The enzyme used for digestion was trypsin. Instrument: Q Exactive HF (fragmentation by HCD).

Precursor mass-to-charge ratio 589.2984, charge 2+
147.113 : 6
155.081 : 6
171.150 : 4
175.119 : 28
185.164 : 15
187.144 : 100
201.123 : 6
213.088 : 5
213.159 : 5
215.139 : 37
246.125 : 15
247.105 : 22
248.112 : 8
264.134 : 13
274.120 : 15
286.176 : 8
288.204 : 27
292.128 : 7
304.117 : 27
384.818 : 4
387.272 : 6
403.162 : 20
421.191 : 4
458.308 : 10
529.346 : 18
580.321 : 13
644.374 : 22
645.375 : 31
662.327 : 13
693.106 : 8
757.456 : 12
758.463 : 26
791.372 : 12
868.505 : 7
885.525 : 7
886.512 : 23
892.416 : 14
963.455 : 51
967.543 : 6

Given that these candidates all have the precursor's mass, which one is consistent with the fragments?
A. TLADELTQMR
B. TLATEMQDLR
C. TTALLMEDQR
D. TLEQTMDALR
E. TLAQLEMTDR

Best fit: B
Matching the b and y ions to the spectrum gives 5 for A, 8 for B, 2 for C, 4 for D and 5 for E.

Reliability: confident
Assigned peaks: 187.144 -> a2, 963.455 -> y8, 215.139 -> b2, 175.119 -> y1, 288.204 -> y2, 892.416 -> y7, 662.327 -> y5, 791.372 -> y6, 286.176 -> b3